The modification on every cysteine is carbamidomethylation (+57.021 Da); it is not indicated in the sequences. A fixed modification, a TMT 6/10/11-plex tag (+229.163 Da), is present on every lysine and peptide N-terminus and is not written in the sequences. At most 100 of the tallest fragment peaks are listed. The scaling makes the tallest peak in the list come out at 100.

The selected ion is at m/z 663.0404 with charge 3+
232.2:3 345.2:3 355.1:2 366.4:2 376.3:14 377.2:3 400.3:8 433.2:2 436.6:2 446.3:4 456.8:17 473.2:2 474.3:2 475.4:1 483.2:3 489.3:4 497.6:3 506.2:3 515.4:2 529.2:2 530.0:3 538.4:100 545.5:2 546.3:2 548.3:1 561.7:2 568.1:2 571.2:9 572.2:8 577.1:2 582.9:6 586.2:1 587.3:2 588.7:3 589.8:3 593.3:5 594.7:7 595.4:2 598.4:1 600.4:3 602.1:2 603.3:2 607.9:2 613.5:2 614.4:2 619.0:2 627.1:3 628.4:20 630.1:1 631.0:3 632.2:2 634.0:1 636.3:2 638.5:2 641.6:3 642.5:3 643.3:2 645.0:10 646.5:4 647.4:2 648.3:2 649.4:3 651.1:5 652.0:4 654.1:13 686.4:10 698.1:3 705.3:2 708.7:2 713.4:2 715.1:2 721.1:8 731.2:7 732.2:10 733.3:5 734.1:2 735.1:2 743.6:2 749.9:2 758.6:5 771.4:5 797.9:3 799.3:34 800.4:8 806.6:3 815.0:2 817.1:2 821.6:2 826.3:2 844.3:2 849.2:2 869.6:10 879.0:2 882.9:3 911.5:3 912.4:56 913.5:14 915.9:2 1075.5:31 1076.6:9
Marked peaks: 538.4 is y9^2; 912.4 is b6; 799.3 is b5; 1075.5 is y9; 456.8 is b6^2; 913.5 is b6 M+1; 686.4 is b4; 869.6 is b13-18^2; 1076.6 is y9 M+1; 800.4 is b5 M+1; 594.7 is y10^2; 593.3 is y5; 446.3 is y4; 232.2 is y2; 345.2 is y3
Sequence: LEDVLIPEQQFTLGR
How sure: almost certain, 99%
Other possibilities: -
Mods: only the fixed ones
Molecular formula: C87[13C]4H148N21[15N]O27
Error: +0.2 ppm
Intensity explained: 52%
Bonds covered: 7 of 14
From protein: Tyrosine-protein kinase receptor TYRO3 (TYRO3, Q06418)
Protein positions: 508-522
Measured neutral mass: 1986.099 Da
Order not shown by the fragments: L1-V4, P7-Q10, G14-R15

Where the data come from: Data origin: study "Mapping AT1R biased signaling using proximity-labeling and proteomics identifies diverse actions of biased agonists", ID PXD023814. The sample under study is from Homo sapiens. Recorded for this sample: material: cells (streptavidin-enriched proximity-labeled proteins); genotype: doxycycline-inducible AT1R-APEX overexpression; extract: biotin-streptavidin enrichment; method: TMT multiplexed labeling, Orbitrap. Proteins were digested with trypsin. The technique used to fragment the peptides was CID. The fragment scans are low resolution (about ±0.5 m/z).